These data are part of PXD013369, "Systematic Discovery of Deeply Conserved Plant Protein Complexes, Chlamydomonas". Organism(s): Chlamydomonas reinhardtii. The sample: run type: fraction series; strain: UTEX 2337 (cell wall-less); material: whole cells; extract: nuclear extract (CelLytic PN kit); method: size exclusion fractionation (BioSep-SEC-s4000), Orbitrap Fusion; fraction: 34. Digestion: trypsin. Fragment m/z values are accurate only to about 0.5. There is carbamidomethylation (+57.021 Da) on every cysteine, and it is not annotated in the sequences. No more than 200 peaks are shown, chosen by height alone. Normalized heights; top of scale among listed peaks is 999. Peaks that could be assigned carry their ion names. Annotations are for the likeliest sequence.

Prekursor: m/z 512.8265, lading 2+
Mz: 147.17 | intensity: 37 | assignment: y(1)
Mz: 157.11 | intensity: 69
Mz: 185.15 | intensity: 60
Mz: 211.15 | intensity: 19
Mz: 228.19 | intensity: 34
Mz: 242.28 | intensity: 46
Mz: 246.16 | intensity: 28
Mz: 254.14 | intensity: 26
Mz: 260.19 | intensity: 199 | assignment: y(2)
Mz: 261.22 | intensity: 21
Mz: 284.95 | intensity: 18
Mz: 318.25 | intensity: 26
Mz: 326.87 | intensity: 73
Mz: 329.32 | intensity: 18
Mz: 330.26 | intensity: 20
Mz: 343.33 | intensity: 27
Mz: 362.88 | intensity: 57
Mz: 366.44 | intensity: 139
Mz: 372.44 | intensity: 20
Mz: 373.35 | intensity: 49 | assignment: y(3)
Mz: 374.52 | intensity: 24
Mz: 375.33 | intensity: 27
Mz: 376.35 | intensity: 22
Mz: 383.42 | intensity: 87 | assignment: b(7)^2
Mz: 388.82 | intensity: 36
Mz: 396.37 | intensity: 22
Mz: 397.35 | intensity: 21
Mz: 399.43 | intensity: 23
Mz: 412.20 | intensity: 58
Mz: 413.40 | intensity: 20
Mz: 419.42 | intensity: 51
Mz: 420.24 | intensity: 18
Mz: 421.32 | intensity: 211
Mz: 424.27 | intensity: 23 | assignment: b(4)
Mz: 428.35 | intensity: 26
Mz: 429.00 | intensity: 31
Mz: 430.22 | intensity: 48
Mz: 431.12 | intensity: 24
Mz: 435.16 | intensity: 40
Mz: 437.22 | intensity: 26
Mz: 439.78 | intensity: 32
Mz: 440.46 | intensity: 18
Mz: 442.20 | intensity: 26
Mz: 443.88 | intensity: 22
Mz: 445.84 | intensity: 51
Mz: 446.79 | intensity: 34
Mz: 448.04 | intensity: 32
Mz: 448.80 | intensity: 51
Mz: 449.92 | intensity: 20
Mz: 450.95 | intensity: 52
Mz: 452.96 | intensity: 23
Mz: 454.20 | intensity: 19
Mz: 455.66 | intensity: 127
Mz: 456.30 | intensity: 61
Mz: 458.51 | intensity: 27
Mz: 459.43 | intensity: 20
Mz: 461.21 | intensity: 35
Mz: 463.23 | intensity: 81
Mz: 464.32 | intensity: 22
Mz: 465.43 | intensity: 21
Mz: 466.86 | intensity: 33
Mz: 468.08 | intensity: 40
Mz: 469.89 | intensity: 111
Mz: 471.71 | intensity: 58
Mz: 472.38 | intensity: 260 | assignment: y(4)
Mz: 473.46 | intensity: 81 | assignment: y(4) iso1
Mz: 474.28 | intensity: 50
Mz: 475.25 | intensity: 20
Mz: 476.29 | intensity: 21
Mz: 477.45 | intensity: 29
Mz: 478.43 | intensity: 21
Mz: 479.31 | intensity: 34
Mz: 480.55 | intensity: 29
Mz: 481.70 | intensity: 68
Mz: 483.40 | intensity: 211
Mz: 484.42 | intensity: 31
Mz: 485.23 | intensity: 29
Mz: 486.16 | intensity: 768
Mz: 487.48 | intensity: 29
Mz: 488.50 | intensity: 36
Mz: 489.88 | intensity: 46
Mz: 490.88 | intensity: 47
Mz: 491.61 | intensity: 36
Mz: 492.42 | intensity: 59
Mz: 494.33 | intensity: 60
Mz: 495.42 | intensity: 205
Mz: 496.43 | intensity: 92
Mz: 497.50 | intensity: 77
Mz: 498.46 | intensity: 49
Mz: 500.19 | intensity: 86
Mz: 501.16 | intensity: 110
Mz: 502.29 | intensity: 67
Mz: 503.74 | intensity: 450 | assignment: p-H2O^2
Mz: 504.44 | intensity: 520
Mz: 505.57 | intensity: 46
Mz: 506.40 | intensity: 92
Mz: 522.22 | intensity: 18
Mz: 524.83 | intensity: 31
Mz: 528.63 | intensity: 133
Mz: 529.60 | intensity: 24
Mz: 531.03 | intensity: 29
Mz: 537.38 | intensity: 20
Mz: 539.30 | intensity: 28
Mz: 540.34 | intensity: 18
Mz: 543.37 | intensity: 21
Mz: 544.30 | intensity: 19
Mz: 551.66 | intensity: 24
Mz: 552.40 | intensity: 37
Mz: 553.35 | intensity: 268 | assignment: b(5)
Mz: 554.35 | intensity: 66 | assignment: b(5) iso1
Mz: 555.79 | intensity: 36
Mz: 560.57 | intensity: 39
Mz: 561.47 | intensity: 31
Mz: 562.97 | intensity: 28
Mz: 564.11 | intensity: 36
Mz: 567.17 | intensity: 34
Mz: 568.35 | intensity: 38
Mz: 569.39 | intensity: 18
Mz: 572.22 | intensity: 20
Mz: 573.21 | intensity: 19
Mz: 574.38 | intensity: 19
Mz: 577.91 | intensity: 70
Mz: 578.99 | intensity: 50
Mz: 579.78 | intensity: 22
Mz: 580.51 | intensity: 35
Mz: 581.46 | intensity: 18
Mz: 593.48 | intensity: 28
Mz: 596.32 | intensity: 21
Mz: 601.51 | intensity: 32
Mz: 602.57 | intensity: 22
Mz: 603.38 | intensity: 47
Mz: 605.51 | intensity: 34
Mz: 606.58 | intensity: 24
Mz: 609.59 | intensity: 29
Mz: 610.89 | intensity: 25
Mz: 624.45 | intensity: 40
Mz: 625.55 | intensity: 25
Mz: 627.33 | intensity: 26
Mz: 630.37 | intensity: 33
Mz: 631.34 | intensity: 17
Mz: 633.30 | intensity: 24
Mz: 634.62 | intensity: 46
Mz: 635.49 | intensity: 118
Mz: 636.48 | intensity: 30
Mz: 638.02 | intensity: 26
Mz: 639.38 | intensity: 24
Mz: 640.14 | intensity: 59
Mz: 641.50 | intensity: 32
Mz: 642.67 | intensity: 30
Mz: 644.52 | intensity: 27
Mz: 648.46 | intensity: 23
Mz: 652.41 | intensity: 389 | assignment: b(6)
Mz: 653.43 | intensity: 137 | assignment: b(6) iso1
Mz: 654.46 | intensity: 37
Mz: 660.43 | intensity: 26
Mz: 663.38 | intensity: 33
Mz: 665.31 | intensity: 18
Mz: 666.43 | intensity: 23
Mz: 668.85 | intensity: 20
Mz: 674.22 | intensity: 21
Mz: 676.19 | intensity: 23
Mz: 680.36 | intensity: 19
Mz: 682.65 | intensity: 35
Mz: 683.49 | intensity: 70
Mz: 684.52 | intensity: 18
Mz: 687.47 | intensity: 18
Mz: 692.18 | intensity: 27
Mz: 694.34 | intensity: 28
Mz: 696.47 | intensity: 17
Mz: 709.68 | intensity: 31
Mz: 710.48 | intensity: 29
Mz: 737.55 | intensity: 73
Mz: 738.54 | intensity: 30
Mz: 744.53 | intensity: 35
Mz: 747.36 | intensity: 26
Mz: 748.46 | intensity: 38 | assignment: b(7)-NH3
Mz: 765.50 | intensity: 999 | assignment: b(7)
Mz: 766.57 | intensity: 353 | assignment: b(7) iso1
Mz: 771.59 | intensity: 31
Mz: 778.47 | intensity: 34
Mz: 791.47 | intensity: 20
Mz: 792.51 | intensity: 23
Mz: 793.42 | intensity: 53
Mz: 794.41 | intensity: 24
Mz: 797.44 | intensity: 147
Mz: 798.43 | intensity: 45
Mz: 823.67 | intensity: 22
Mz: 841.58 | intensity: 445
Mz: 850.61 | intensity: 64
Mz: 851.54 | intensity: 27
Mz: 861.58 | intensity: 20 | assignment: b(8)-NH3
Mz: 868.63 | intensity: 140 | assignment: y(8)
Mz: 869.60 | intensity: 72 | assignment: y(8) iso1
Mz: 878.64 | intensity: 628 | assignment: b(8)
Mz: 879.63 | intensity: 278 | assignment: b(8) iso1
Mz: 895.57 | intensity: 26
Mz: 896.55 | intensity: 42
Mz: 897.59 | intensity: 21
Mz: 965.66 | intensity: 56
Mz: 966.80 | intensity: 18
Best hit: RPVAEVIIK (very high, 99%)
Chemical formula: C47H85N13O12 | Theoretical neutral mass: 1023.6441 Da | Explained intensity: 34% | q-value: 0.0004 | Organism: Chlamydomonas reinhardtii | Residues whose order the peaks leave open: P2-A4